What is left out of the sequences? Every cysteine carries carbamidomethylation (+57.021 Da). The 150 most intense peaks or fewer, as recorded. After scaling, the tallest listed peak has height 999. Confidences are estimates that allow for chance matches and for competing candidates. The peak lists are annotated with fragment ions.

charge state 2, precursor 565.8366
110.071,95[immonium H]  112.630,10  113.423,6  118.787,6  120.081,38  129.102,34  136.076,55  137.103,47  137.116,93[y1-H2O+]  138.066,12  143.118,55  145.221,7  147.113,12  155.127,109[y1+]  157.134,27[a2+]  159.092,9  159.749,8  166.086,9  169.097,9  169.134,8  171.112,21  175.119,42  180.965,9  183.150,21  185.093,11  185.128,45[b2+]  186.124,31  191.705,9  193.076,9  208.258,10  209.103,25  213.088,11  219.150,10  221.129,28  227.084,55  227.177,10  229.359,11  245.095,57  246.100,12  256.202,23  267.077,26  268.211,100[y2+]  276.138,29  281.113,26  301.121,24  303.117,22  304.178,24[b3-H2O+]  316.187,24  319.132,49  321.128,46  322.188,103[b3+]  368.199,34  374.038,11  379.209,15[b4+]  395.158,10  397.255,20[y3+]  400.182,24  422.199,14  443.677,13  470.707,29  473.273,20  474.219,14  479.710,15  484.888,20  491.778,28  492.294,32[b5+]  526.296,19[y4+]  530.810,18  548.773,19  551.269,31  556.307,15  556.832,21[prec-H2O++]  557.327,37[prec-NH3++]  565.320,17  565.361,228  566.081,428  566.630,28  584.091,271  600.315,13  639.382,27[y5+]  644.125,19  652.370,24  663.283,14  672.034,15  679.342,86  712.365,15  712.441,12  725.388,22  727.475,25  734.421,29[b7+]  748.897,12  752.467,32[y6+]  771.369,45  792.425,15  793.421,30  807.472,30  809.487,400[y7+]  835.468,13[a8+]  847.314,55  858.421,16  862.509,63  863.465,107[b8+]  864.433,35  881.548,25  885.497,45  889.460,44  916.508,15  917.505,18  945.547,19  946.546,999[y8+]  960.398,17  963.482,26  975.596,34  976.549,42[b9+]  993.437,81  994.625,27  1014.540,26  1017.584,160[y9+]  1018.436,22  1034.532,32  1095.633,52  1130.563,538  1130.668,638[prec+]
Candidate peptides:
1. LAHGLLEELK(+8): almost certain
Modifications: a heavy SILAC label on K10
Calculated mass: 1129.6587 Da
Share of listed intensity explained: 45%
Cleavages seen: 9 of 9
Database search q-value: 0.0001
Measured neutral mass: 1129.659 Da

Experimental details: Sample from Homo sapiens. The study identifies proteins that interact with PD-1 in Jurkat T cells expressing Twin-Strep-tagged PD-1 after contact with SILAC heavy-labelled Raji B cells, expressing or lacking PD-L1, that present the superantigen SEE. Cells were analysed before stimulation and after 2 min of stimulation, in three independent replicates. Sample conditions: strain: Jurkat T cells with heavy-labelled Raji B cells; material: PD-1-OST affinity-purified complexes from cell lysate; extract: Strep-Tactin affinity purification. The protease used was trypsin. The mass spectrometer was Orbitrap Fusion Lumos. The software merged each recognised isotope cluster into one peak at charge 1.